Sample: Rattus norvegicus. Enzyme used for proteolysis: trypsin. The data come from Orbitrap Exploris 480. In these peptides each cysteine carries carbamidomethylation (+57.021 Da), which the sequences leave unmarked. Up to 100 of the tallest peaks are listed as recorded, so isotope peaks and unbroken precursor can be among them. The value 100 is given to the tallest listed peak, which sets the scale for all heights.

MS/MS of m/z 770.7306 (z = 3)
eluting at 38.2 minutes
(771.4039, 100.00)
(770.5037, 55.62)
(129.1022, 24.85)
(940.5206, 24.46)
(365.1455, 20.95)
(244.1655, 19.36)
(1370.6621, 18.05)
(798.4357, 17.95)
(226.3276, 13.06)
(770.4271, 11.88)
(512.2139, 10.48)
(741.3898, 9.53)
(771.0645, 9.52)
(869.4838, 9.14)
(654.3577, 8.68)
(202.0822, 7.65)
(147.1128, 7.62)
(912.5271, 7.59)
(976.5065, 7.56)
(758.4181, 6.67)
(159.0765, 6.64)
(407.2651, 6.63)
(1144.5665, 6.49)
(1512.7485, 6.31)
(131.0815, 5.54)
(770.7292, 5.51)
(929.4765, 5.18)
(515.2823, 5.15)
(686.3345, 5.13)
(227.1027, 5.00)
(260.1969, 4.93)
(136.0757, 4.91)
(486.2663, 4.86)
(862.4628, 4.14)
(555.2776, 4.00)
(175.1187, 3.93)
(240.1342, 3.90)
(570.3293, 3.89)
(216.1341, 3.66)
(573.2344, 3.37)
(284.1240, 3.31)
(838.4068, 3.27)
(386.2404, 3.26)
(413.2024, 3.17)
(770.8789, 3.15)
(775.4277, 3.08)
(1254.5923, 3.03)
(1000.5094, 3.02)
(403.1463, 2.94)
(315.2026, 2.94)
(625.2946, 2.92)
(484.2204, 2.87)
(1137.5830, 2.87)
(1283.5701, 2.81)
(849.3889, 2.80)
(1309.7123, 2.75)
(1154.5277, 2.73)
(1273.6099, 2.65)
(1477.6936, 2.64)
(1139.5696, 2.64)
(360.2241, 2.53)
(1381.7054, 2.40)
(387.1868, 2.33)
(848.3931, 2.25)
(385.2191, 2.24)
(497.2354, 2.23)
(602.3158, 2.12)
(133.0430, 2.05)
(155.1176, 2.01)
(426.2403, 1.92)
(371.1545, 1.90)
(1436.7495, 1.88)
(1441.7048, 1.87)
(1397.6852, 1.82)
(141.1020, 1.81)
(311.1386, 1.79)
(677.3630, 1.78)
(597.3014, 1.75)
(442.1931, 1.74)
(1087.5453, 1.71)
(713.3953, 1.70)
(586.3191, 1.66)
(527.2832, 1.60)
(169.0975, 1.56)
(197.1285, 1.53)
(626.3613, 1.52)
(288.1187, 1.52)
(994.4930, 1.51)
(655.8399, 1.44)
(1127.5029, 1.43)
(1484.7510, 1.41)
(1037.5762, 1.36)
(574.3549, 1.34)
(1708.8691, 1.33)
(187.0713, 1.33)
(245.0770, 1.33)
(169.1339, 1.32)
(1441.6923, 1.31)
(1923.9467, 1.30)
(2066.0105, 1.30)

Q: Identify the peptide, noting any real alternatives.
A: RVETPASKAPEGSAMPVTDAAPK
Conf.: 99%
Other candidates: none

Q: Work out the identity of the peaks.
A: 129.1022 -> y1-18, 147.1128 -> y1, 240.1342 -> internal AAP, 244.1655 -> y2, 284.1240 -> internal PEG, 315.2026 -> y3, 371.1545 -> internal PEGS, 385.2191 -> b3, 386.2404 -> y4, 387.1868 -> internal VTDA, 413.2024 -> internal PVTD, 426.2403 -> b8-18^2+, 442.1931 -> internal PEGSA, 486.2663 -> b4, 555.2776 -> internal PVTDAA, 573.2344 -> internal PEGSAM, 602.3158 -> y6, 626.3613 -> a6, 654.3577 -> b6, 655.8399 -> b13^2+, 713.3953 -> a7, 741.3898 -> b7, 770.7292 -> prec^3+, 771.0645 -> prec^3+ isotope, 798.4357 -> y8, 869.4838 -> b8, 912.5271 -> a9, 929.4765 -> y9, 940.5206 -> b9, 1000.5094 -> y10, 1037.5762 -> b10, 1087.5453 -> y11, 1144.5665 -> y12, 1273.6099 -> y13, 1370.6621 -> y14, 1381.7054 -> b14, 1441.7048 -> y15, 1484.7510 -> a15, 1512.7485 -> b15, 1708.8691 -> b17
Apparently also in the isolation window: SAEDYNSSNTLNVK [z=2] - 159.0765 -> b2, 288.1187 -> b3, 360.2241 -> y3, 403.1463 -> b4, 574.3549 -> y5, 775.4277 -> y7, 862.4628 -> y8, 976.5065 -> y9, 1139.5696 -> y10, 1254.5923 -> y11